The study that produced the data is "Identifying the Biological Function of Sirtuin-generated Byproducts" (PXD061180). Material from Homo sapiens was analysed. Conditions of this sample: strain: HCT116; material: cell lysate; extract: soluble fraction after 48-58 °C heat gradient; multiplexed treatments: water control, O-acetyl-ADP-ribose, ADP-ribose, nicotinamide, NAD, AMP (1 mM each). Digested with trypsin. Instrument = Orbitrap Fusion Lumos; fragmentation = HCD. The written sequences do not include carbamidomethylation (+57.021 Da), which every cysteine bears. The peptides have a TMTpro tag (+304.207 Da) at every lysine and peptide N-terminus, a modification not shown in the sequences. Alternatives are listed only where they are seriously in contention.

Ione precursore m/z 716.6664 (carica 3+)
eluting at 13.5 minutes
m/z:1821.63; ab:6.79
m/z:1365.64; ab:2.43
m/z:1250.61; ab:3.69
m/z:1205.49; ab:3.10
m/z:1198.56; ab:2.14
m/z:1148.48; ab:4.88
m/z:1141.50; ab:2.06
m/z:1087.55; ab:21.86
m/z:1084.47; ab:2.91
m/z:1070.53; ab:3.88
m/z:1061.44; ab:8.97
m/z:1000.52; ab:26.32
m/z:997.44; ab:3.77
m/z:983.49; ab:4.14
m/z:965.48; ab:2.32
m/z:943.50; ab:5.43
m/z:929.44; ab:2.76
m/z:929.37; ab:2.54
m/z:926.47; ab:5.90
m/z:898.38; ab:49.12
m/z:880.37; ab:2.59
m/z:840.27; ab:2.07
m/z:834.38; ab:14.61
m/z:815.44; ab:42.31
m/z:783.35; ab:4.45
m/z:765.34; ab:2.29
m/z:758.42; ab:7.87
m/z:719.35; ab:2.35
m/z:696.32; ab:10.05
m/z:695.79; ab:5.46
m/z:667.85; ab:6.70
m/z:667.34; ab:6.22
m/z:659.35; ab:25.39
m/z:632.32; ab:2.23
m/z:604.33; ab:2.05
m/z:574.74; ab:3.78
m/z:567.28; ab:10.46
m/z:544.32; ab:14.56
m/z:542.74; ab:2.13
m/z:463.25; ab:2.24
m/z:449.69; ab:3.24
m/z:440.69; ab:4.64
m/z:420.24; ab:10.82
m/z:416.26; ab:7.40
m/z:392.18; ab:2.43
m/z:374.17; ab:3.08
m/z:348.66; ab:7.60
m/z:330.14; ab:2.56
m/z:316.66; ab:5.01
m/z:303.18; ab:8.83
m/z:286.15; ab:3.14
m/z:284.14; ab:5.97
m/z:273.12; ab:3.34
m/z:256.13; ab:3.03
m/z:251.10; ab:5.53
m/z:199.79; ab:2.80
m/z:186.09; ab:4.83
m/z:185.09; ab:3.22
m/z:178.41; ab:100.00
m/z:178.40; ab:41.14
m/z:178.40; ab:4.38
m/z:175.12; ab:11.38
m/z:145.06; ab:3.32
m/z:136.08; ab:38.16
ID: DM[Oxidation]ESDYSGQGVDQLQR
Probability correct: 99%
Modified residues: oxidation on M2
Chemical formula: C81[13C]7H139N23[15N]2O35S
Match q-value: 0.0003
Organism: Homo sapiens
Stretches of unproven order: none
Fragment ions: 175.12 -> y_1, 303.18 -> y_2, 416.26 -> y_3, 544.32 -> y_4, 659.35 -> y_5, 758.42 -> y_6, 815.44 -> y_7, 943.50 -> y_8, 1000.52 -> y_9, 1087.55 -> y_10, 1250.61 -> y_11, 1365.64 -> y_12, 420.24 -> b_1, 567.28 -> b_2, 696.32 -> b_3, 783.35 -> b_4, 898.38 -> b_5, 1061.44 -> b_6, 1148.48 -> b_7, 1205.49 -> b_8, 286.15 -> y_2-NH3, 926.47 -> y_8-NH3, 463.25 -> y_8-H2O^2+, 983.49 -> y_9-NH3, 1070.53 -> y_10-NH3, 632.32 -> b_3-CH4SO, 719.35 -> b_4-CH4SO, 765.34 -> b_4-H2O, 834.38 -> b_5-CH4SO, 880.37 -> b_5-H2O, 997.44 -> b_6-CH4SO, 1084.47 -> b_7-CH4SO, 145.06 -> int(SG), 186.09 -> int(GQ), 251.10 -> int(YS), 273.12 -> int(SGQ), 330.14 -> int(SGQG), 136.08 -> immonium Y